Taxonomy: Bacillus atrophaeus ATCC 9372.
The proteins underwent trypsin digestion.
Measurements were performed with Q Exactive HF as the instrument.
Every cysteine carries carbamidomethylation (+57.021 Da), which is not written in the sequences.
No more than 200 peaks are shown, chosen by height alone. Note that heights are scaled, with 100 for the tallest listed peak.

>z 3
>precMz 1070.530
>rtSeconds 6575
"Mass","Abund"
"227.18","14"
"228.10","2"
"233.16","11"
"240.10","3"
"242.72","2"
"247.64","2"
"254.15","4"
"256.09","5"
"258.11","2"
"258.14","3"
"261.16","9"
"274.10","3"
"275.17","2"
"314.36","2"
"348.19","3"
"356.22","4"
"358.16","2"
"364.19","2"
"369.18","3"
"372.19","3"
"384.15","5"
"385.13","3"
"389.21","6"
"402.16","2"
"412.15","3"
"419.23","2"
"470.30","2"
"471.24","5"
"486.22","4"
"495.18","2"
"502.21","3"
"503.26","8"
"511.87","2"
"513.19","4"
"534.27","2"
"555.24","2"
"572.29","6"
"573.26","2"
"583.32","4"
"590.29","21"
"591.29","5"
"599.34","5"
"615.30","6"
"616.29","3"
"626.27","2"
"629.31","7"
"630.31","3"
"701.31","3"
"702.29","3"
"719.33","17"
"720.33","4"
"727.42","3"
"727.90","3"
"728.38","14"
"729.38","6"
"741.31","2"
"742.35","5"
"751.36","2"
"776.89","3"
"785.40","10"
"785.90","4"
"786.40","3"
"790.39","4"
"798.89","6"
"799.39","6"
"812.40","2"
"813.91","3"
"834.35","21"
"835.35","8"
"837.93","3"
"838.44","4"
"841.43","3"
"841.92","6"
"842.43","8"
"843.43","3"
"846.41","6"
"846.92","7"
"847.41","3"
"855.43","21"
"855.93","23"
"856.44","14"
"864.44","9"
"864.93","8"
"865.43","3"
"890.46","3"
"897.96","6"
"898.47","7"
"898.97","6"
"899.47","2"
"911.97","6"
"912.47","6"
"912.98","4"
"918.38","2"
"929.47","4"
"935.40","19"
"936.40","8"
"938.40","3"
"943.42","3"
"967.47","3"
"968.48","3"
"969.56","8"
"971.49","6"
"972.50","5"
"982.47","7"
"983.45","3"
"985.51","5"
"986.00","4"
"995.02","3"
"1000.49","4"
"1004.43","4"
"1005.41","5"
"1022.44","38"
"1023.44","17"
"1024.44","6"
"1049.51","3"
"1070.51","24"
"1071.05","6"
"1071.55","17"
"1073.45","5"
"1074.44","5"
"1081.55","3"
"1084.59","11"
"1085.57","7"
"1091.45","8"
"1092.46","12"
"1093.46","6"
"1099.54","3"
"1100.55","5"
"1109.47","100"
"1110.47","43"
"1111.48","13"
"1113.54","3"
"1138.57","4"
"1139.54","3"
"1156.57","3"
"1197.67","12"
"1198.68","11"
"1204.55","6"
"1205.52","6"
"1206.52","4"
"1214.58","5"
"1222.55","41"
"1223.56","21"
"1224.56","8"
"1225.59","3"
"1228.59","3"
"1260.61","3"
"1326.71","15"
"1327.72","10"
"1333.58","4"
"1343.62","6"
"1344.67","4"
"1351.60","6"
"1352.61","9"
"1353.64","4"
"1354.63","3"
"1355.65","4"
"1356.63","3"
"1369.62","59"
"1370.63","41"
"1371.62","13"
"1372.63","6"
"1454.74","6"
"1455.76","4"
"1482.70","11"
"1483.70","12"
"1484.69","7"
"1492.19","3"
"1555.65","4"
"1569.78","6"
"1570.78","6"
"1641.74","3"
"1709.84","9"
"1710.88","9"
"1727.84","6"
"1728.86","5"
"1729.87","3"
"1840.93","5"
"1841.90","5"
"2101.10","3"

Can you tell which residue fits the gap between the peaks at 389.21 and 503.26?
The observed gap, 114.05, agrees with the residue mass of asparagine (N), 114.04.

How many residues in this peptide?
Number of residues: 29.

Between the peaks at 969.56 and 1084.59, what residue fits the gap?
The peaks are 115.03 apart, matching aspartate (D) with residue mass 115.03.

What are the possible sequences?
* IIEDTGVKIDIEQDGTIFISSTDESNNQK | very strong

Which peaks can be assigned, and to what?
y2 = 275.17, y3 = 389.21, y4 = 503.26, y5 = 590.29, y6 = 719.33, y7 = 834.35, y8 = 935.40, y9 = 1022.44, y10 = 1109.47, y10++ = 555.24, y11 = 1222.55, y12 = 1369.62, y13 = 1482.70, y27++ = 1492.19, b2 = 227.18, b3 = 356.22, b4 = 471.24, b5 = 572.29, b6 = 629.31, b7 = 728.38, b9 = 969.56, b10 = 1084.59, b11 = 1197.67, b11++ = 599.34, b12 = 1326.71, b13 = 1454.74, b13++ = 727.90, b14 = 1569.78, b14++ = 785.40, b15++ = 813.91, b16 = 1727.84, b16++ = 864.44, b17 = 1840.93, b19 = 2101.10, y2-NH3 = 258.14, y3-NH3 = 372.19, y4-NH3 = 486.22, y5-NH3 = 573.26, y6-H2O = 701.31, y8-NH3 = 918.38, y9-H2O = 1004.43, y9-NH3 = 1005.41, y10-H2O = 1091.45, y10-NH3 = 1092.46, y11-H2O = 1204.55, y11-NH3 = 1205.52, y12-H2O = 1351.60, y12-NH3 = 1352.61, y27-NH3++ = 1483.70, b14-NH3++ = 776.89, b16-H2O = 1709.84, b16-H2O++ = 855.43, b17-H2O++ = 911.97, b18-H2O++ = 985.51, b20-H2O++ = 1085.57, internal IF-CO = 233.16, internal DTG-H2O = 256.09, internal IF = 261.16, internal DTG = 274.10, internal FIS = 348.19, internal IED = 358.16, internal QDGT = 402.16, internal KIDI = 470.30, y6 M+1 = 720.33, b14++ M+1 = 785.90, b14++ M+2 = 786.40, y7 M+1 = 835.35, b16-H2O++ M+1 = 855.93, b16++ M+1 = 864.93, b16++ M+2 = 865.43, b17-H2O++ M+1 = 912.47, y8 M+1 = 936.40, y9 M+1 = 1023.44, y9 M+2 = 1024.44, y10-NH3 M+1 = 1093.46, y10 M+1 = 1110.47, y10 M+2 = 1111.48, b11 M+1 = 1198.68, y11-NH3 M+1 = 1206.52, y11 M+1 = 1223.56, y11 M+2 = 1224.56, b12 M+1 = 1327.72, y12 M+1 = 1370.63, y12 M+2 = 1371.62, y12 M+3 = 1372.63, b13 M+1 = 1455.76, b14 M+1 = 1570.78, b16 M+1 = 1728.86, b16 M+2 = 1729.87

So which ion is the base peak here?
m/z: 1109.47 | Ion: y10 | Description: the last 10 residues (SSTDESNNQK), charge 1+

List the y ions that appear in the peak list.
y2, y3, y4, y5, y6, y7, y8, y9, y10, y11, y12, y13 and y27.

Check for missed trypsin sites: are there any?
1, on the C-terminal side of K8.